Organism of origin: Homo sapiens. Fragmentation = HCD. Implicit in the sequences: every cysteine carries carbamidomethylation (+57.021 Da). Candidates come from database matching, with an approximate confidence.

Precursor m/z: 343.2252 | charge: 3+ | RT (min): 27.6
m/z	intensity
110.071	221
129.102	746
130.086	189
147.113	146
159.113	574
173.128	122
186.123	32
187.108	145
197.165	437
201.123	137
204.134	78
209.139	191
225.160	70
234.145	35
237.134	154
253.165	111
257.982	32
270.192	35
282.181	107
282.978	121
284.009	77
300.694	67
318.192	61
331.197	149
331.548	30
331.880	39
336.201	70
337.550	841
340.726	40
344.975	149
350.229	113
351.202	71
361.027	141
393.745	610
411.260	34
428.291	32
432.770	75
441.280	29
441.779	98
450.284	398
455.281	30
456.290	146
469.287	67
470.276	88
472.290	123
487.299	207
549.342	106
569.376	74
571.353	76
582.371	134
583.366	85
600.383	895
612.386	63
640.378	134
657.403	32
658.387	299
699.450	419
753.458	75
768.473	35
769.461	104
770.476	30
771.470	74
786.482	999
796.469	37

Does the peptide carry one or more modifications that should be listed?
No modification to report.

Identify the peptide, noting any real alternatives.
KISVIRPSK
Match confidence: 0.99

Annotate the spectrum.
147.113: y1, 234.145: y2, 331.197: y3, 487.299: y4, 600.383: y5, 300.694: y5 2+, 699.450: y6, 350.229: y6 2+, 786.482: y7, 393.745: y7 2+, 450.284: y8 2+, 428.291: b4, 441.280: b8 2+, 129.102: y1-H2O, 130.086: y1-NH3, 469.287: y4-H2O, 470.276: y4-NH3, 582.371: y5-H2O, 768.473: y7-H2O, 769.461: y7-NH3, 225.160: b2-NH3, 411.260: b4-NH3, 340.726: b6-NH3 2+, 432.770: b8-NH3 2+, 337.550: precursor-NH3 3+, 159.113: internal-SV-CO, 173.128: internal-IS-CO, 187.108: internal-SV, 201.123: internal-IS, 270.192: internal-IR, 456.290: internal-SVIR

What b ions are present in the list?
b4 and b8.

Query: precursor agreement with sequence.
Theoretical m/z = 343.2256, thus error = -1.2 ppm.

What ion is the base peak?
m/z 786.482 is y7: the last 7 residues (SVIRPSK), charge 1+.

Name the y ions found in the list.
y1, y2, y3, y4, y5, y6, y7 and y8.